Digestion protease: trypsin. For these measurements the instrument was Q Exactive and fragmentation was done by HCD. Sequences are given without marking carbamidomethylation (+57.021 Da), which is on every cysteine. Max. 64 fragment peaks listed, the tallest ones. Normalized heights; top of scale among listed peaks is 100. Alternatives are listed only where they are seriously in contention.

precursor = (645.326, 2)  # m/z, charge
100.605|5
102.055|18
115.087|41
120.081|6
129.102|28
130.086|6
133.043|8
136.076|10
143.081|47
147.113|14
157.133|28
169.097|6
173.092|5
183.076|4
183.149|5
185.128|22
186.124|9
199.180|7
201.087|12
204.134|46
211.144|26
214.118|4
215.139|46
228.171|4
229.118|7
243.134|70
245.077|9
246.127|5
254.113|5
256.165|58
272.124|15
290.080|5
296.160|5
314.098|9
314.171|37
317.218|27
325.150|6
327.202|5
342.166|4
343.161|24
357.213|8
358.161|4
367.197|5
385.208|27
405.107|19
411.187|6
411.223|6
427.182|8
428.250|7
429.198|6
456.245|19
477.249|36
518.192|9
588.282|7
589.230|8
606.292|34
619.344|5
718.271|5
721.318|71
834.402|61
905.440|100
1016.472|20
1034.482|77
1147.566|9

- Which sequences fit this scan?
  1) AAIEAIDECLGK - 99%

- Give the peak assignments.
  102.06 -> imm(E), 115.09 -> a2, 129.10 -> y1-18, 130.09 -> y1-17, 133.04 -> imm(C(cam)), 143.08 -> b2, 147.11 -> y1, 157.13 -> internal AI-28, 173.09 -> internal EA-28, 183.08 -> internal EA-18, 185.13 -> internal AI, 186.12 -> y2-18, 201.09 -> internal EA, 204.13 -> y2, 215.14 -> internal IE-28, 228.17 -> a3, 229.12 -> internal ID, 243.13 -> internal IE, 245.08 -> internal DE, 256.17 -> b3, 290.08 -> internal EC, 296.16 -> internal AIE-18, 314.17 -> internal AIE, 317.22 -> y3, 357.21 -> a4, 358.16 -> internal IDE, 367.20 -> b4-18, 385.21 -> b4, 405.11 -> internal DEC, 428.25 -> a5, 429.20 -> internal EAID, 456.25 -> b5, 477.25 -> y4, 518.19 -> internal IDEC, 588.28 -> y5-18, 606.29 -> y5, 721.32 -> y6, 834.40 -> y7, 905.44 -> y8, 1016.47 -> y9-18, 1034.48 -> y9, 1147.57 -> y10

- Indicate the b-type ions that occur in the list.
  b2, b3, b4 and b5.

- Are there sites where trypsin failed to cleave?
  None were missed.